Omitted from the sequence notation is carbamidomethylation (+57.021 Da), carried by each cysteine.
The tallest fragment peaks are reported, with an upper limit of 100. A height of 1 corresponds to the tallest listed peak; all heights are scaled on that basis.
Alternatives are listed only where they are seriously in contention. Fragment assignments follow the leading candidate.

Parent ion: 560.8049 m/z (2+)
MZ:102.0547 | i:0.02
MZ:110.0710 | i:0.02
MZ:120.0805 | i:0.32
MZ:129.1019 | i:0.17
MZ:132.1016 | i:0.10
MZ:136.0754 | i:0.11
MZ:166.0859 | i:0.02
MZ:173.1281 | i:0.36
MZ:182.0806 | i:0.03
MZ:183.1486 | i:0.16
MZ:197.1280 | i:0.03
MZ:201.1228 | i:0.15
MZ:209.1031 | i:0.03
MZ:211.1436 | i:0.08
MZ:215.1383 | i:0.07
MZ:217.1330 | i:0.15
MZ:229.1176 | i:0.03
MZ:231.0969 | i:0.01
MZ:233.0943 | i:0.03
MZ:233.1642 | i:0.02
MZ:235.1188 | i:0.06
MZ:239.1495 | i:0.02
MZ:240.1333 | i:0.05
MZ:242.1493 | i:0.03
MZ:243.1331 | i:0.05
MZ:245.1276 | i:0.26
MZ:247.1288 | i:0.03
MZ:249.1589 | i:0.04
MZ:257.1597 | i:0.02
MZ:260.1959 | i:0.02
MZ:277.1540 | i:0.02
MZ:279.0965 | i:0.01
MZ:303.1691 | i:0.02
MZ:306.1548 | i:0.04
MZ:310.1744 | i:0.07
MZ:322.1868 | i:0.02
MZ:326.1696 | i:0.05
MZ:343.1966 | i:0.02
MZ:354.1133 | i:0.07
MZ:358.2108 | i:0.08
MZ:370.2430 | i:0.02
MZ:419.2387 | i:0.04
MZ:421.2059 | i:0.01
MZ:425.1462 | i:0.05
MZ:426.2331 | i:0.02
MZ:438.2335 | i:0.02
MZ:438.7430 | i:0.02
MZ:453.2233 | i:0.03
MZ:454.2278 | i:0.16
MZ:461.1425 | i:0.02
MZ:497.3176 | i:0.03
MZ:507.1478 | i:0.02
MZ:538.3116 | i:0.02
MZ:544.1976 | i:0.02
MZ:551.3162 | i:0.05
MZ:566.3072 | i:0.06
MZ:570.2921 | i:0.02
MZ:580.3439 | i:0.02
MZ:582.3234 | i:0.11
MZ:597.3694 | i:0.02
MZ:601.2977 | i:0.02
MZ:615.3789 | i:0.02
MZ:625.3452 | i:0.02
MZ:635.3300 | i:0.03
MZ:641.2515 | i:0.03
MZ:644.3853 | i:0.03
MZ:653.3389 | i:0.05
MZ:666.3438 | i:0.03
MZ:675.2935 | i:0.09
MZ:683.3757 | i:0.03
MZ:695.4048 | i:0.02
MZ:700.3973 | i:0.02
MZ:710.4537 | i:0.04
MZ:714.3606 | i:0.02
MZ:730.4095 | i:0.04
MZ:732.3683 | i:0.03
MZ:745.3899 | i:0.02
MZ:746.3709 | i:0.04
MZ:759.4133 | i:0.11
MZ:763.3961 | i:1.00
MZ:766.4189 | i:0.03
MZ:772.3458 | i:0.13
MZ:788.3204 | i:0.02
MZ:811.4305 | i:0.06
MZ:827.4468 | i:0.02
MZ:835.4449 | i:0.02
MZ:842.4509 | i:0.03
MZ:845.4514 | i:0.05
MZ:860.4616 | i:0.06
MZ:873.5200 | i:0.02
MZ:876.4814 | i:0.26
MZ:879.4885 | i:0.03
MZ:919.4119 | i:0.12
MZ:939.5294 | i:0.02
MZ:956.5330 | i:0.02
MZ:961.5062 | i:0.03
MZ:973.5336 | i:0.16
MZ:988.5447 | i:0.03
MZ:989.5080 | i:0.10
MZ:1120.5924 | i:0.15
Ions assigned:
  120.0805 imm(F)
  136.0754 imm(Y)
  182.0806 y1
  183.1486 internal-PI-CO
  201.1228 internal-DL-CO
  211.1436 internal-PI
  217.1330 a2
  229.1176 internal-DL
  242.1493 internal-LQ
  245.1276 b2
  257.1597 internal-QK
  310.1744 y2
  326.1696 internal-IPD
  358.2108 b3
  370.2430 internal-LQK
  421.2059 y3-NH3
  438.2335 y3
  438.7430 y7++
  454.2278 internal-PDLQ
  551.3162 y4
  570.2921 b5
  582.3234 internal-PDLQK
  666.3438 y5
  683.3757 b6
  745.3899 y6-H2O
  746.3709 y6-NH3
  763.3961 y6
  811.4305 b7
  876.4814 y7
  939.5294 b8
  973.5336 y8
Best candidate: FPIPDLQKY
Posterior probability: 99%
Elemental formula: C55H81N11O14; Error: -1.1 ppm; Matched intensity: 54%; Protein match: Insulin-degrading enzyme (IDE, P14735); Location: 317-325; Precursor neutral mass: 1119.595 Da; Order taken from the database: none

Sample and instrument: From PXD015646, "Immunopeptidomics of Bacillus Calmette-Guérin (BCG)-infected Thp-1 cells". Recorded for this sample: organism: Homo sapiens infected with Mycobacterium bovis BCG; strain: THP-1; material: macrophage-like cells (PMA-differentiated); treatment: infection with BCG-GFP; extract: HLA class I-bound peptides (W6/32 immunoprecipitation); fraction: pooled odd HPLC fractions. Protease: none. MS instrument: Orbitrap Fusion Lumos.